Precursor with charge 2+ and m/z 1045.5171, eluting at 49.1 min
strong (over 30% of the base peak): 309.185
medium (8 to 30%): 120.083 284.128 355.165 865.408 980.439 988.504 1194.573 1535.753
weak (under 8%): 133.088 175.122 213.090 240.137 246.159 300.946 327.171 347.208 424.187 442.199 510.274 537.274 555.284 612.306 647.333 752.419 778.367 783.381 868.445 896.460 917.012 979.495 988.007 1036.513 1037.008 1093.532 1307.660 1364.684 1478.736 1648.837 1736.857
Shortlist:
1. DPAASLGNGLTIN[Deamidated]SMHYTAR (0.99)
PTMs: deamidation on N13
Molecular formula: C88H140N26O31S
Error: +14.2 ppm
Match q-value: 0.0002
Species: Carnobacterium maltaromaticum
Observed mass: 2089.020 Da
Residues whose order the peaks leave open: S14-M15
Explained peaks:
* 175.122 = y1 +R
* 246.159 = y2 +A
* 347.208 = y3 +T
* 510.274 = y4 +Y
* 647.333 = y5 +H
* 865.408 = y7 +SM
* 980.439 = y8 +N[Deamidated]
* 1093.532 = y9 +I
* 1194.573 = y10 +T
* 1307.660 = y11 +L
* 1364.684 = y12 +G
* 1478.736 = y13 +N
* 1535.753 = y14 +G
* 1648.837 = y15 +L
* 868.445 = y16++ +S
* 988.007 = y19++ +PAA
* 213.090 = b2 +DP
* 284.128 = b3 +A
* 355.165 = b4 +A
* 442.199 = b5 +S
* 555.284 = b6 +L
* 612.306 = b7 +G
* 783.381 = b9 +NG
* 896.460 = b10 +L
* 424.187 = b5-H2O
* 537.274 = b6-H2O
* 979.495 = b11-H2O
* 327.171 = a4
* 1036.513 = prec-H2O++
* 1037.008 = prec-NH3++
* 240.137 = int PAA
* 988.504 = y19++ isotope

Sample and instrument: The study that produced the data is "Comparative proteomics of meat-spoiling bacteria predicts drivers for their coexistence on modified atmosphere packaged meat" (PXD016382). Experimental condition: material: bacterial cells; medium: meat simulation medium; time: exponential growth phase. Proteins were subjected to digestion with trypsin. Peptides were fragmented with HCD and the spectra were recorded on Q Exactive HF-X.